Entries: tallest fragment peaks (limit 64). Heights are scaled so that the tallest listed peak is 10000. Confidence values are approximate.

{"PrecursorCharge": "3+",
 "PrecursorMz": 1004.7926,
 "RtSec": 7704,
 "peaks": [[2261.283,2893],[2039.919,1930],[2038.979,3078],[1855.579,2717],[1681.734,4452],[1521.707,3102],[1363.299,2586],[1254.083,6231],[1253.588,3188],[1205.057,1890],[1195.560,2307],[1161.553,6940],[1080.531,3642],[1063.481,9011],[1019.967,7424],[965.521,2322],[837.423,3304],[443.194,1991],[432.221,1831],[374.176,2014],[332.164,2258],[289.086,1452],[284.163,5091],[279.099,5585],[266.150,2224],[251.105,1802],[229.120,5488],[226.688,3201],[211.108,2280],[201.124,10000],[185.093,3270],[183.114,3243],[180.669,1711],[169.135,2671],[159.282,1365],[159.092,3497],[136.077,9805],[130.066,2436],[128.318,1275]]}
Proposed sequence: EVYDPSPVSPFIC[Carbamidomethyl]YYDDKYEIQER (confident, 99%)
PTMs: carbamidomethylation on C13
Molecular formula: C137H194N30O45S
Theoretical neutral mass: 3011.3535 Da
Explained intensity: 75%
Backbone bonds with an ion: 13 of 23
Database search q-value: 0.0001
Protein match: Zinc finger CCHC domain-containing protein 7 (ZCCHC7, Q8N3Z6)
Observed mass: 3011.356 Da
Stretches of unproven order: E1-V2, Y3-D4, P7-V8, P10-I12, Y19-I21, Q22-R24
Fragment annotation: 136.077 (immonium Y), 185.093 (int. PS), 201.124 (a2), 211.108 (b2-H2O), 229.120 (b2), 251.105 (int. YD-CO), 266.150 (int. SPV-H2O), 279.099 (int. YD), 284.163 (int. SPV), 332.164 (int. SPF), 374.176 (b3-H2O), 432.221 (y3), 837.423 (y6), 965.521 (y7), 1019.967 (y15++), 1063.481 (y16++), 1080.531 (y8), 1161.553 (y18++), 1195.560 (y9), 1205.057 (y19++), 1253.588 (y20++), 1254.083 (y20++ M+1), 1521.707 (y11), 1681.734 (y12)

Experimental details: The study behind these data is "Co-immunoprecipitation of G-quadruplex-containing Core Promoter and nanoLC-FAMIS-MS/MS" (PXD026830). Species: Homo sapiens. Sample conditions: strain: HEK293T; material: nuclear extract; extract: pull-down with biotinylated G4-containing core promoter DNA; treatment: vehicle (DMSO). Digestion: trypsin. These are HCD spectra acquired on Orbitrap Exploris 480.